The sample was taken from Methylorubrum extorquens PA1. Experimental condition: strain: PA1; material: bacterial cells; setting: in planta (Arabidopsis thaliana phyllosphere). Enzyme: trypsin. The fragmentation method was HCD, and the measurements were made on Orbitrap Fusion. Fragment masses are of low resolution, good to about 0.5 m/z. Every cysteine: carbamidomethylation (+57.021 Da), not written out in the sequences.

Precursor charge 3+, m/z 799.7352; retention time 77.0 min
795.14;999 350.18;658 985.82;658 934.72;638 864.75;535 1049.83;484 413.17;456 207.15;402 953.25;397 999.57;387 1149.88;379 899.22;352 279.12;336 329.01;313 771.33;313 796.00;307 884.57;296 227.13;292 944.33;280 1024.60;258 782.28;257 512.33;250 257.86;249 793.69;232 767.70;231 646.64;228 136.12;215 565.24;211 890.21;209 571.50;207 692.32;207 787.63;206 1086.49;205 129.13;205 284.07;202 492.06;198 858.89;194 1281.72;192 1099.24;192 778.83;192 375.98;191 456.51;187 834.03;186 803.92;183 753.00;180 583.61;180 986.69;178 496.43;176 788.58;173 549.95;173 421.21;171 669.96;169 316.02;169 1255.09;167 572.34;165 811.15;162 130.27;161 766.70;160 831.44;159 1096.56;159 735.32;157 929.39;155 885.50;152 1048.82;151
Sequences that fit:
1. EAETVAAMAELGLSSEHVHFLR (prob. 0.90)
Bonds covered: 6 of 21 | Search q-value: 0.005 | Precursor neutral mass: 2396.184 Da | Order not fixed by the main ion series: E1-A2, E3-V5, A7-L11, G12-S14, S15-E16, H17-R22
Marked peaks:
795.14;999[b16²⁺] 350.18;658[unassigned] 985.82;658[unassigned] 934.72;638[y17²⁺] 864.75;535[unassigned] 1049.83;484[unassigned] 413.17;456[b4-H2O] 207.15;402[unassigned] 953.25;397[unassigned] 999.57;387[unassigned] 1149.88;379[unassigned] 899.22;352[y16²⁺] 279.12;336[unassigned] 329.01;313[unassigned] 771.33;313[unassigned] 796.00;307[unassigned] 884.57;296[unassigned] 227.13;292[unassigned] 944.33;280[unassigned] 1024.60;258[y8] 782.28;257[unassigned] 512.33;250[b5-H2O] 257.86;249[unassigned] 793.69;232[unassigned] 767.70;231[unassigned] 646.64;228[unassigned] 136.12;215[unassigned] 565.24;211[unassigned] 890.21;209[unassigned] 571.50;207[unassigned] 692.32;207[unassigned] 787.63;206[unassigned] 1086.49;205[unassigned] 129.13;205[unassigned] 284.07;202[unassigned] 492.06;198[unassigned] 858.89;194[unassigned] 1281.72;192[y11] 1099.24;192[y20²⁺] 778.83;192[unassigned] 375.98;191[unassigned] 456.51;187[unassigned] 834.03;186[unassigned] 803.92;183[unassigned] 753.00;180[unassigned] 583.61;180[unassigned] 986.69;178[unassigned] 496.43;176[unassigned] 788.58;173[unassigned] 549.95;173[b11-H2O²⁺] 421.21;171[unassigned] 669.96;169[unassigned] 316.02;169[unassigned] 1255.09;167[unassigned] 572.34;165[unassigned] 811.15;162[unassigned] 130.27;161[unassigned] 766.70;160[unassigned] 831.44;159[unassigned] 1096.56;159[unassigned] 735.32;157[unassigned] 929.39;155[unassigned] 885.50;152[unassigned] 1048.82;151[unassigned]